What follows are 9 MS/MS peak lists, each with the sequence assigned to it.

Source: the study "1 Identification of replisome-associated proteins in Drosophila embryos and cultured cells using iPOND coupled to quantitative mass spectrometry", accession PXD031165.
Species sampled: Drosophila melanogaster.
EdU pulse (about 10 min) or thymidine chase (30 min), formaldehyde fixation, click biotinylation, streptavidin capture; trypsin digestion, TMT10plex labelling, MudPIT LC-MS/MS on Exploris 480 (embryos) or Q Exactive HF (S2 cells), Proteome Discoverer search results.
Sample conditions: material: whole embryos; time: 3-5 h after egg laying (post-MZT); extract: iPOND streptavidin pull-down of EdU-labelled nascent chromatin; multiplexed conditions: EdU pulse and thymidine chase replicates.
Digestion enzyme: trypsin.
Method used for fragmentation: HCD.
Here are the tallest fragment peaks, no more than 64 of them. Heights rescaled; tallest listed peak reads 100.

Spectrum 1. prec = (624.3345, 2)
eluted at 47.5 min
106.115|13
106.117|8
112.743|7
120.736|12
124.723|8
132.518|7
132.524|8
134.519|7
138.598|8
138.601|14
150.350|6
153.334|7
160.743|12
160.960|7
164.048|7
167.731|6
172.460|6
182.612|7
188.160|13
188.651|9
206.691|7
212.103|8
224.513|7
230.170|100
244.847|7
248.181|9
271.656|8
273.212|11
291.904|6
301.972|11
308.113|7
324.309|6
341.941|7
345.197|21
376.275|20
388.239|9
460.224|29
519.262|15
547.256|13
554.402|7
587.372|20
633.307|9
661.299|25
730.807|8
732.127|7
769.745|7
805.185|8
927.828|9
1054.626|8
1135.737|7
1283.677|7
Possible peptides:
- [TMT6plex]-DDSNPNK[TMT6plex] (95%)
Mods: a TMT 6/10/11-plex tag on the N-terminus and a TMT 6/10/11-plex tag on K7
Annotation:
106.115|13 <none>
106.117|8 <none>
112.743|7 <none>
120.736|12 <none>
124.723|8 <none>
132.518|7 <none>
132.524|8 <none>
134.519|7 <none>
138.598|8 <none>
138.601|14 <none>
150.350|6 <none>
153.334|7 <none>
160.743|12 <none>
160.960|7 <none>
164.048|7 <none>
167.731|6 <none>
172.460|6 <none>
182.612|7 <none>
188.160|13 <none>
188.651|9 <none>
206.691|7 <none>
212.103|8 <none>
224.513|7 <none>
230.170|100 <tag ion>
244.847|7 <none>
248.181|9 <none>
271.656|8 <none>
273.212|11 <none>
291.904|6 <none>
301.972|11 <none>
308.113|7 <none>
324.309|6 <none>
341.941|7 <none>
345.197|21 <b(1)>
376.275|20 <y(1)>
388.239|9 <none>
460.224|29 <b(2)>
519.262|15 <a(3)>
547.256|13 <b(3)>
554.402|7 <none>
587.372|20 <y(3)>
633.307|9 <a(4)>
661.299|25 <b(4)>
730.807|8 <none>
732.127|7 <none>
769.745|7 <none>
805.185|8 <none>
927.828|9 <none>
1054.626|8 <none>
1135.737|7 <none>
1283.677|7 <none>

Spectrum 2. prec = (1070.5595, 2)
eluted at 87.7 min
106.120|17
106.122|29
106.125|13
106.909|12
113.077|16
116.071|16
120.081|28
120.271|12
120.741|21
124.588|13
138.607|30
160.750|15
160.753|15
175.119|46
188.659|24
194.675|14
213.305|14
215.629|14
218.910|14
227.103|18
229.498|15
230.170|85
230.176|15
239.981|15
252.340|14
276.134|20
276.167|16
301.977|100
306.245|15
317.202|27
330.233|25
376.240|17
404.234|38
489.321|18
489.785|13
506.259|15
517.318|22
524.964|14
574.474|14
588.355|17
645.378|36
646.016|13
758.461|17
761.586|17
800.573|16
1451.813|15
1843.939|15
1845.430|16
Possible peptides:
- [TMT6plex]-SSIAGLFQQISTGDETTR (99%)
Mods: a TMT 6/10/11-plex tag on the N-terminus
Annotation:
106.120|17 <none>
106.122|29 <none>
106.125|13 <none>
106.909|12 <none>
113.077|16 <none>
116.071|16 <none>
120.081|28 <F immonium>
120.271|12 <none>
120.741|21 <none>
124.588|13 <none>
138.607|30 <none>
160.750|15 <none>
160.753|15 <none>
175.119|46 <y(1)>
188.659|24 <none>
194.675|14 <none>
213.305|14 <none>
215.629|14 <none>
218.910|14 <none>
227.103|18 <none>
229.498|15 <none>
230.170|85 <tag ion>
230.176|15 <none>
239.981|15 <none>
252.340|14 <none>
276.134|20 <none>
276.167|16 <y(2)>
301.977|100 <none>
306.245|15 <none>
317.202|27 <b(1)>
330.233|25 <none>
376.240|17 <a(2)>
404.234|38 <b(2)>
489.321|18 <a(3)>
489.785|13 <none>
506.259|15 <y(4)>
517.318|22 <b(3)>
524.964|14 <none>
574.474|14 <none>
588.355|17 <b(4)>
645.378|36 <b(5)>
646.016|13 <none>
758.461|17 <b(6)>
761.586|17 <none>
800.573|16 <none>
1451.813|15 <none>
1843.939|15 <none>
1845.430|16 <none>

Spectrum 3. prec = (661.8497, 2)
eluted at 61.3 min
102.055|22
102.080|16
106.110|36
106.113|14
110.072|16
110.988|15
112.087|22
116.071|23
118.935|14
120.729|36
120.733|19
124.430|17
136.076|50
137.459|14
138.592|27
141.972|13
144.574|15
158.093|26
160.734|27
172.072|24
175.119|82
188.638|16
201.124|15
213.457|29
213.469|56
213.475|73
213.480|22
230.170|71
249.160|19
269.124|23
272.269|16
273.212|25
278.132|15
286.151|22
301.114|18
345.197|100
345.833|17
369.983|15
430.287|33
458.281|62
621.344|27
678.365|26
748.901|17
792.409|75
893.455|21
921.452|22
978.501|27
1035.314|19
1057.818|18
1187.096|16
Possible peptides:
- [TMT6plex]-DLYGNEVQR (99%)
Mods: a TMT 6/10/11-plex tag on the N-terminus
Annotation:
102.055|22 <E immonium>
102.080|16 <none>
106.110|36 <none>
106.113|14 <none>
110.072|16 <none>
110.988|15 <none>
112.087|22 <R-NH3 immonium>
116.071|23 <none>
118.935|14 <none>
120.729|36 <none>
120.733|19 <none>
124.430|17 <none>
136.076|50 <Y immonium>
137.459|14 <none>
138.592|27 <none>
141.972|13 <none>
144.574|15 <none>
158.093|26 <y(1)-NH3>
160.734|27 <none>
172.072|24 <none>
175.119|82 <y(1)>
188.638|16 <none>
201.124|15 <none>
213.457|29 <none>
213.469|56 <none>
213.475|73 <none>
213.480|22 <none>
230.170|71 <tag ion>
249.160|19 <none>
269.124|23 <none>
272.269|16 <none>
273.212|25 <none>
278.132|15 <none>
286.151|22 <y(2)-NH3>
301.114|18 <GNE internal>
345.197|100 <b(1)>
345.833|17 <none>
369.983|15 <none>
430.287|33 <a(2)>
458.281|62 <b(2)>
621.344|27 <b(3)>
678.365|26 <b(4)>
748.901|17 <none>
792.409|75 <b(5)>
893.455|21 <a(6)>
921.452|22 <b(6)>
978.501|27 <y(8)>
1035.314|19 <none>
1057.818|18 <none>
1187.096|16 <none>

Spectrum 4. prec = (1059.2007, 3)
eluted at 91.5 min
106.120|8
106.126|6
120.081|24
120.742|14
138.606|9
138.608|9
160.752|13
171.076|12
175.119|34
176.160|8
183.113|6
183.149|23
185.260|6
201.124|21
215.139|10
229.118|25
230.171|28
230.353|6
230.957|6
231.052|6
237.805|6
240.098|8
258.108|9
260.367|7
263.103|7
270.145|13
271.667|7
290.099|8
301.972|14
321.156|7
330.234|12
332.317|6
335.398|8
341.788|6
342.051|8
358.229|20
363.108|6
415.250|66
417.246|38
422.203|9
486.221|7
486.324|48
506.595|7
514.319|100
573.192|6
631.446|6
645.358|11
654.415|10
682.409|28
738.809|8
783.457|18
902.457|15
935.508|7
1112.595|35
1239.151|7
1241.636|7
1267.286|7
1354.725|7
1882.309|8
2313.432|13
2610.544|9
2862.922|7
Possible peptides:
- [TMT6plex]-QGVPATSTSSDAFDLDLEPIAGELDLER (90%)
Mods: a TMT 6/10/11-plex tag on the N-terminus
Annotation:
106.120|8 <none>
106.126|6 <none>
120.081|24 <F immonium>
120.742|14 <none>
138.606|9 <none>
138.608|9 <none>
160.752|13 <none>
171.076|12 <none>
175.119|34 <y(1)>
176.160|8 <none>
183.113|6 <none>
183.149|23 <none>
185.260|6 <none>
201.124|21 <DL-CO internal>
215.139|10 <none>
229.118|25 <DL internal>
230.171|28 <tag ion>
230.353|6 <none>
230.957|6 <none>
231.052|6 <none>
237.805|6 <none>
240.098|8 <AGE-H2O internal>
258.108|9 <AGE internal>
260.367|7 <none>
263.103|7 <FD internal>
270.145|13 <PAT internal>
271.667|7 <none>
290.099|8 <SSD internal>
301.972|14 <none>
321.156|7 <none>
330.234|12 <a(1)>
332.317|6 <none>
335.398|8 <none>
341.788|6 <none>
342.051|8 <none>
358.229|20 <b(1)>
363.108|6 <none>
415.250|66 <b(2)>
417.246|38 <y(3)>
422.203|9 <none>
486.221|7 <none>
486.324|48 <a(3)>
506.595|7 <none>
514.319|100 <b(3)>
573.192|6 <none>
631.446|6 <none>
645.358|11 <y(5)>
654.415|10 <a(5)>
682.409|28 <b(5)>
738.809|8 <none>
783.457|18 <b(6)>
902.457|15 <y(8)>
935.508|7 <none>
1112.595|35 <y(10)>
1239.151|7 <none>
1241.636|7 <y(11)>
1267.286|7 <none>
1354.725|7 <y(12)>
1882.309|8 <none>
2313.432|13 <none>
2610.544|9 <none>
2862.922|7 <none>

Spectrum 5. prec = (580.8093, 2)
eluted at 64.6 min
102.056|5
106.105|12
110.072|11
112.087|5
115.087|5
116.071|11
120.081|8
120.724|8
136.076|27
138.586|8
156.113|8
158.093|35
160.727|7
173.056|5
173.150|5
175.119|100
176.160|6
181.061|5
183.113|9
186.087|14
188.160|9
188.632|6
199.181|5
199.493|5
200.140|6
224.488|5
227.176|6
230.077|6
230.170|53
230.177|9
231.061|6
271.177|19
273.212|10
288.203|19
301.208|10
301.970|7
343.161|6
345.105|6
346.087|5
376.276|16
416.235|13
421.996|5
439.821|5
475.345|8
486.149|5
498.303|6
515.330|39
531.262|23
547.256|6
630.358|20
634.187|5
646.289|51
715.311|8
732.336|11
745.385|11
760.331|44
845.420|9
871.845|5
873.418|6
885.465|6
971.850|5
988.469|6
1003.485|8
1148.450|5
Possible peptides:
- [TMT6plex]-ADDDNLLR (99%)
Mods: a TMT 6/10/11-plex tag on the N-terminus
Annotation:
102.056|5 <none>
106.105|12 <none>
110.072|11 <none>
112.087|5 <R-NH3 immonium>
115.087|5 <none>
116.071|11 <none>
120.081|8 <none>
120.724|8 <none>
136.076|27 <none>
138.586|8 <none>
156.113|8 <none>
158.093|35 <y(1)-NH3>
160.727|7 <none>
173.056|5 <none>
173.150|5 <none>
175.119|100 <y(1)>
176.160|6 <none>
181.061|5 <none>
183.113|9 <none>
186.087|14 <none>
188.160|9 <none>
188.632|6 <none>
199.181|5 <LL-CO internal>
199.493|5 <none>
200.140|6 <none>
224.488|5 <none>
227.176|6 <LL internal>
230.077|6 <DN internal>
230.170|53 <tag ion>
230.177|9 <none>
231.061|6 <DD internal>
271.177|19 <y(2)-NH3>
273.212|10 <a(1)>
288.203|19 <y(2)>
301.208|10 <b(1)>
301.970|7 <none>
343.161|6 <DNL internal>
345.105|6 <DDN internal>
346.087|5 <DDD internal>
376.276|16 <none>
416.235|13 <b(2)>
421.996|5 <none>
439.821|5 <none>
475.345|8 <none>
486.149|5 <none>
498.303|6 <y(4)-NH3>
515.330|39 <y(4)>
531.262|23 <b(3)>
547.256|6 <none>
630.358|20 <y(5)>
634.187|5 <none>
646.289|51 <b(4)>
715.311|8 <none>
732.336|11 <a(5)>
745.385|11 <y(6)>
760.331|44 <b(5)>
845.420|9 <a(6)>
871.845|5 <none>
873.418|6 <b(6)>
885.465|6 <none>
971.850|5 <none>
988.469|6 <none>
1003.485|8 <none>
1148.450|5 <none>

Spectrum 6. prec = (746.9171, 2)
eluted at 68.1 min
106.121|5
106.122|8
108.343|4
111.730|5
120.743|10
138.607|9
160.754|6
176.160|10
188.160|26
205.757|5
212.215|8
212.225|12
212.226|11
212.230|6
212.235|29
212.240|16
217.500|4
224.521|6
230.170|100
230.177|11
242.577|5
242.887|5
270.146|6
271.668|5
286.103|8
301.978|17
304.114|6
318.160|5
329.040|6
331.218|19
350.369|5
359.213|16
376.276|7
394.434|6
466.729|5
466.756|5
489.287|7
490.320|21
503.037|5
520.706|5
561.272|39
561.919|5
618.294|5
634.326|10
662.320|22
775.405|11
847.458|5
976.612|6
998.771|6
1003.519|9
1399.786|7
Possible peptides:
- [TMT6plex]-ESDTLLDNK[TMT6plex] (99%)
Mods: a TMT 6/10/11-plex tag on the N-terminus and a TMT 6/10/11-plex tag on K9
Annotation:
106.121|5 <none>
106.122|8 <none>
108.343|4 <none>
111.730|5 <none>
120.743|10 <none>
138.607|9 <none>
160.754|6 <none>
176.160|10 <none>
188.160|26 <none>
205.757|5 <none>
212.215|8 <none>
212.225|12 <none>
212.226|11 <none>
212.230|6 <none>
212.235|29 <none>
212.240|16 <none>
217.500|4 <none>
224.521|6 <none>
230.170|100 <tag ion>
230.177|11 <none>
242.577|5 <none>
242.887|5 <none>
270.146|6 <none>
271.668|5 <none>
286.103|8 <SDT-H2O internal>
301.978|17 <none>
304.114|6 <SDT internal>
318.160|5 <none>
329.040|6 <none>
331.218|19 <a(1)>
350.369|5 <none>
359.213|16 <b(1)>
376.276|7 <y(1)>
394.434|6 <none>
466.729|5 <none>
466.756|5 <none>
489.287|7 <none>
490.320|21 <y(2)>
503.037|5 <none>
520.706|5 <none>
561.272|39 <b(3)>
561.919|5 <none>
618.294|5 <none>
634.326|10 <a(4)>
662.320|22 <b(4)>
775.405|11 <b(5)>
847.458|5 <none>
976.612|6 <none>
998.771|6 <none>
1003.519|9 <b(7)>
1399.786|7 <none>

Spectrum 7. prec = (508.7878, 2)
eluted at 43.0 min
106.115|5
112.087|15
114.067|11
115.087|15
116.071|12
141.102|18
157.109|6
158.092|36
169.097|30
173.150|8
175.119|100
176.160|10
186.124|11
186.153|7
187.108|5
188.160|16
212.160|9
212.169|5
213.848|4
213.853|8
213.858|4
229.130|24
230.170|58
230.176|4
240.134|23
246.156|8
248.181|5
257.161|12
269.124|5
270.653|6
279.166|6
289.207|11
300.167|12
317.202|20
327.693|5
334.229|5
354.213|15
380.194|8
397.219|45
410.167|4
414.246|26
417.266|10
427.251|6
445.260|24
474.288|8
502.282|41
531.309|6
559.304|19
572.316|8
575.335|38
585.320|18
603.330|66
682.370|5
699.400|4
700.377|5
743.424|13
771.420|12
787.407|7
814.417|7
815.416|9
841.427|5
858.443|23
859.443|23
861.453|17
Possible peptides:
- [TMT6plex]-SQGTPAAR (99%)
Mods: a TMT 6/10/11-plex tag on the N-terminus
Annotation:
106.115|5 <none>
112.087|15 <R-NH3 immonium>
114.067|11 <none>
115.087|15 <none>
116.071|12 <none>
141.102|18 <PA-CO internal>
157.109|6 <y(1)-H2O>
158.092|36 <y(1)-NH3>
169.097|30 <PA internal>
173.150|8 <none>
175.119|100 <y(1)>
176.160|10 <none>
186.124|11 <none>
186.153|7 <none>
187.108|5 <none>
188.160|16 <none>
212.160|9 <none>
212.169|5 <none>
213.848|4 <none>
213.853|8 <none>
213.858|4 <none>
229.130|24 <y(2)-NH3>
230.170|58 <tag ion>
230.176|4 <none>
240.134|23 <PAA internal>
246.156|8 <y(2)>
248.181|5 <none>
257.161|12 <none>
269.124|5 <none>
270.653|6 <none>
279.166|6 <none>
289.207|11 <a(1)>
300.167|12 <y(3)-NH3>
317.202|20 <b(1)>
327.693|5 <none>
334.229|5 <none>
354.213|15 <none>
380.194|8 <none>
397.219|45 <y(4)-NH3>
410.167|4 <none>
414.246|26 <y(4)>
417.266|10 <a(2)>
427.251|6 <b(2)-H2O>
445.260|24 <b(2)>
474.288|8 <a(3)>
502.282|41 <b(3)>
531.309|6 <none>
559.304|19 <none>
572.316|8 <y(6)>
575.335|38 <a(4)>
585.320|18 <b(4)-H2O>
603.330|66 <b(4)>
682.370|5 <b(5)-H2O>
699.400|4 <none>
700.377|5 <b(5)>
743.424|13 <a(6)>
771.420|12 <b(6)>
787.407|7 <none>
814.417|7 <none>
815.416|9 <none>
841.427|5 <none>
858.443|23 <none>
859.443|23 <none>
861.453|17 <none>

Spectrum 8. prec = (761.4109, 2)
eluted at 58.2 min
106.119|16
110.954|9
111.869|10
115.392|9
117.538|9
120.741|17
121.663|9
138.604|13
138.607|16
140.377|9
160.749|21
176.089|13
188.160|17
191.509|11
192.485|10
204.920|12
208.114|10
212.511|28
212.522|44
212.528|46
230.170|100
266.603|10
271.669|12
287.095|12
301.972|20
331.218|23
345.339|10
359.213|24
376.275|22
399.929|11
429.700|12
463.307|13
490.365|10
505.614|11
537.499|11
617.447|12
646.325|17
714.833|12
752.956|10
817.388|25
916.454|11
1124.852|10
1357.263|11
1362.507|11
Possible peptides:
- [TMT6plex]-ETADGNLESK[TMT6plex] (99%)
Mods: a TMT 6/10/11-plex tag on the N-terminus and a TMT 6/10/11-plex tag on K10
Annotation:
106.119|16 <none>
110.954|9 <none>
111.869|10 <none>
115.392|9 <none>
117.538|9 <none>
120.741|17 <none>
121.663|9 <none>
138.604|13 <none>
138.607|16 <none>
140.377|9 <none>
160.749|21 <none>
176.089|13 <none>
188.160|17 <none>
191.509|11 <none>
192.485|10 <none>
204.920|12 <none>
208.114|10 <none>
212.511|28 <none>
212.522|44 <none>
212.528|46 <none>
230.170|100 <tag ion>
266.603|10 <none>
271.669|12 <none>
287.095|12 <none>
301.972|20 <none>
331.218|23 <a(1)>
345.339|10 <none>
359.213|24 <b(1)>
376.275|22 <y(1)>
399.929|11 <none>
429.700|12 <none>
463.307|13 <y(2)>
490.365|10 <none>
505.614|11 <none>
537.499|11 <none>
617.447|12 <none>
646.325|17 <b(4)>
714.833|12 <none>
752.956|10 <none>
817.388|25 <b(6)>
916.454|11 <none>
1124.852|10 <none>
1357.263|11 <none>
1362.507|11 <none>

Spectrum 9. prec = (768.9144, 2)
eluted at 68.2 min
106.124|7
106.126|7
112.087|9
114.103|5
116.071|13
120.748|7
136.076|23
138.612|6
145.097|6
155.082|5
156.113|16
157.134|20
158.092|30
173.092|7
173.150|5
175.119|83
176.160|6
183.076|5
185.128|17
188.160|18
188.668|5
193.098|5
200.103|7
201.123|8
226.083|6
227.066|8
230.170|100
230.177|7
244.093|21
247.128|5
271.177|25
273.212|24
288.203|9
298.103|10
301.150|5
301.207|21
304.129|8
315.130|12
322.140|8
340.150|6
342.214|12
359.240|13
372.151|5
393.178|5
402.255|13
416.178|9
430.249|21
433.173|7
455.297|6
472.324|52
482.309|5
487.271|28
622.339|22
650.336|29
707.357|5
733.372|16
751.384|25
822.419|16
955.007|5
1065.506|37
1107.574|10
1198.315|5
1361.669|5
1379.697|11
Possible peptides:
- [TMT6plex]-AEGYTAQDIALR (99%)
Mods: a TMT 6/10/11-plex tag on the N-terminus
Annotation:
106.124|7 <none>
106.126|7 <none>
112.087|9 <R-NH3 immonium>
114.103|5 <none>
116.071|13 <none>
120.748|7 <none>
136.076|23 <Y immonium>
138.612|6 <none>
145.097|6 <TA-CO internal>
155.082|5 <TA-H2O internal>
156.113|16 <none>
157.134|20 <IA-CO internal>
158.092|30 <y(1)-NH3>
173.092|7 <TA internal>
173.150|5 <none>
175.119|83 <y(1)>
176.160|6 <none>
183.076|5 <none>
185.128|17 <IA internal>
188.160|18 <none>
188.668|5 <none>
193.098|5 <none>
200.103|7 <AQ internal>
201.123|8 <none>
226.083|6 <none>
227.066|8 <none>
230.170|100 <tag ion>
230.177|7 <none>
244.093|21 <QD internal>
247.128|5 <none>
271.177|25 <y(2)-NH3>
273.212|24 <a(1)>
288.203|9 <y(2)>
298.103|10 <none>
301.150|5 <TAQ internal>
301.207|21 <b(1)>
304.129|8 <GYT-H2O internal>
315.130|12 <AQD internal>
322.140|8 <GYT internal>
340.150|6 <none>
342.214|12 <y(3)-NH3>
359.240|13 <y(3)>
372.151|5 <none>
393.178|5 <GYTA internal>
402.255|13 <a(2)>
416.178|9 <TAQD internal>
430.249|21 <b(2)>
433.173|7 <none>
455.297|6 <y(4)-NH3>
472.324|52 <y(4)>
482.309|5 <none>
487.271|28 <b(3)>
622.339|22 <a(4)>
650.336|29 <b(4)>
707.357|5 <none>
733.372|16 <b(5)-H2O>
751.384|25 <b(5)>
822.419|16 <b(6)>
955.007|5 <none>
1065.506|37 <b(8)>
1107.574|10 <y(10)>
1198.315|5 <none>
1361.669|5 <none>
1379.697|11 <none>